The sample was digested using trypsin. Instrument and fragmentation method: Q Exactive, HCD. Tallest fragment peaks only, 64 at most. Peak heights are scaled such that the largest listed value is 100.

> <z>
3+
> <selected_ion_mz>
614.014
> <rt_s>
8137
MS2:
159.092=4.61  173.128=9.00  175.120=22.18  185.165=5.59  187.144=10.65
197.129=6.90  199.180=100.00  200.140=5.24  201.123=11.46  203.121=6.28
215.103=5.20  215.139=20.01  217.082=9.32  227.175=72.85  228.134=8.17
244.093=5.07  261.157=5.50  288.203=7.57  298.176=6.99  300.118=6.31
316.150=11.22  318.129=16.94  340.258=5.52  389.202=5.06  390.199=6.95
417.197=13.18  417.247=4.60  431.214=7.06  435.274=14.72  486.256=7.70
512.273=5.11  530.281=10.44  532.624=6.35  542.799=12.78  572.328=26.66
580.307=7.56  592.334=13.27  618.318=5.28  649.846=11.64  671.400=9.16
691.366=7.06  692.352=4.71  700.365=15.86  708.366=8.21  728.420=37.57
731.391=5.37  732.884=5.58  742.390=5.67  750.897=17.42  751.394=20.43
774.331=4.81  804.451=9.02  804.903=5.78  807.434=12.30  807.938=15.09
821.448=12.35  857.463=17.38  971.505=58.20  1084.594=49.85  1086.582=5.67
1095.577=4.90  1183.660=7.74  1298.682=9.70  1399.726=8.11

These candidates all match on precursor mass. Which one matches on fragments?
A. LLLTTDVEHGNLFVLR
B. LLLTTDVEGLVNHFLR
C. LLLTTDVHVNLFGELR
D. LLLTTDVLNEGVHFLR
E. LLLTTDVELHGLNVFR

The answer is LLLTTDVLNEGVHFLR, option D.

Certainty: 99%
Fragment annotation: y1 175.120; y2 288.203; y3 435.274; y4 572.328; y5 671.400; y6 728.420; y7 857.463; y8 971.505; y8++ 486.256; y9 1084.594; y9++ 542.799; y10 1183.660; y10++ 592.334; y11 1298.682; y11++ 649.846; y12 1399.726; y12++ 700.365; y13++ 750.897; y14++ 807.434; b2 227.175; b3 340.258; y12-H2O++ 691.366; y13-NH3++ 742.390; a2 199.180; internal LT-CO 187.144; internal LT-H2O 197.129; internal LN-CO 200.140; internal DV 215.103; internal LT 215.139; internal TD 217.082; internal LN 228.134; internal NE 244.093; internal TTD-H2O 300.118; internal TDV 316.150; internal TTD 318.129; internal TTDV 417.197; internal LTTD 431.214; y13++ iso1 751.394; y14++ iso1 807.938